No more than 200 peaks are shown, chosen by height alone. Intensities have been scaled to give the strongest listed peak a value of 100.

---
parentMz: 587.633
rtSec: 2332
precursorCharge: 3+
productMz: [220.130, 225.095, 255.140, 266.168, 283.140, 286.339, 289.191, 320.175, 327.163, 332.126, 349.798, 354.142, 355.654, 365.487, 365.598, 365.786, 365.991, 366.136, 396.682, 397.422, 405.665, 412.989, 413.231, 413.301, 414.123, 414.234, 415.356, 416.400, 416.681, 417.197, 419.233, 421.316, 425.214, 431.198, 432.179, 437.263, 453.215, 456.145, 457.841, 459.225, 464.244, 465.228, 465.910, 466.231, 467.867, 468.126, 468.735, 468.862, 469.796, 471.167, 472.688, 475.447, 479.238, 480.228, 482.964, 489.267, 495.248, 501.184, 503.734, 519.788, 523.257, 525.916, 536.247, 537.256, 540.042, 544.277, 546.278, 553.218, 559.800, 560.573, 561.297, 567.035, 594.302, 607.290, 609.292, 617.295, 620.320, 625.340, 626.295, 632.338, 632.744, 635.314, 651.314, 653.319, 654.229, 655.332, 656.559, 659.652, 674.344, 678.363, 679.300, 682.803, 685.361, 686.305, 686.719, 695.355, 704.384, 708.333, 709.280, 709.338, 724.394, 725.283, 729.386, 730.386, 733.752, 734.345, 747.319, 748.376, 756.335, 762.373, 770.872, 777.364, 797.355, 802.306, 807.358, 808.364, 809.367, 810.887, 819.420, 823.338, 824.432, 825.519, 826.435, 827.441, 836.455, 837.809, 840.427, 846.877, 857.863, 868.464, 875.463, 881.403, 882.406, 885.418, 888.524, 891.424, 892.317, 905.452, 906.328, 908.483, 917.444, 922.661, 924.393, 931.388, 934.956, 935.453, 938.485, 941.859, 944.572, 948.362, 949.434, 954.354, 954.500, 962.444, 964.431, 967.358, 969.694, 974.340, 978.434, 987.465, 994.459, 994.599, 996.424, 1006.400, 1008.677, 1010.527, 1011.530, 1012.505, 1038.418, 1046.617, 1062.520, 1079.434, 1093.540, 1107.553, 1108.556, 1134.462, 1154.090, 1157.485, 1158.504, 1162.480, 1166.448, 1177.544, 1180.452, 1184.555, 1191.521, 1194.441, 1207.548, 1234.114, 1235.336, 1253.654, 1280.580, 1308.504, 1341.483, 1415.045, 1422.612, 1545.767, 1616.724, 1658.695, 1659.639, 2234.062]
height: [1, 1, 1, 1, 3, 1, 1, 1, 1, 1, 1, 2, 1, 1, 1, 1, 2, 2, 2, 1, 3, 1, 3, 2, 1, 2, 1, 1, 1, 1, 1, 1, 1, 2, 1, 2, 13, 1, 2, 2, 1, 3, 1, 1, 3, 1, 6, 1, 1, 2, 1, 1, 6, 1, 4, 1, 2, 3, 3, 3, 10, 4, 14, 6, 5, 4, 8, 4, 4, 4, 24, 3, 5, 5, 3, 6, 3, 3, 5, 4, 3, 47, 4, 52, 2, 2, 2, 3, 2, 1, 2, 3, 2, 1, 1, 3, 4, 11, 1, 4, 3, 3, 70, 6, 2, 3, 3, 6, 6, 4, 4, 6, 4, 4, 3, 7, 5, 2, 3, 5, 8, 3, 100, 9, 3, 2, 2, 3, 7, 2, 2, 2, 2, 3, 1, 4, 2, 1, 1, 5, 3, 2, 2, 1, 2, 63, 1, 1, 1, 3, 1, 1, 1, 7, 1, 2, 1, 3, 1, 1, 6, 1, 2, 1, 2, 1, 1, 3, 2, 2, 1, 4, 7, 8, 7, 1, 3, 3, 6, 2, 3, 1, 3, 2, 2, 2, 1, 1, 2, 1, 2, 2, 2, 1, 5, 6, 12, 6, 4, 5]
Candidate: SEHVTVPGQPPAPSTTR 0.90
PTMs: none | Monoisotopic mass: 1759.8853 Da | Intensity explained: 48% | Bond coverage: 9 of 16 | Source protein: Beta/gamma crystallin domain-containing protein 2 (CRYBG2, Q8N1P7) | Neutral mass: 1759.877 Da | Residues the ladder does not order: S1-H3, T5-V6, P7-G8, S14-R17
What each peak is:
y8: 826.435
y7: 729.386
b9: 935.453
b6: 653.319
b6-H2O: 635.314
y5: 561.297
b5-H2O: 536.247
b4: 453.215
y8 13C: 827.441
y11-NH3++: 546.278
y7 13C: 730.386
y14++: 704.384
y6: 632.338
y5-NH3: 544.277
internal PGQ: 283.140
b9-H2O: 917.444
b3: 354.142
b9-H2O++: 459.225
b6++: 327.163
a4: 425.214
y4: 464.244
y9: 954.500

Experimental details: The analysed material came from Homo sapiens. Sample details: material: esophageal biopsy. The proteins underwent trypsin digestion. Recorded on timsTOF Pro 2.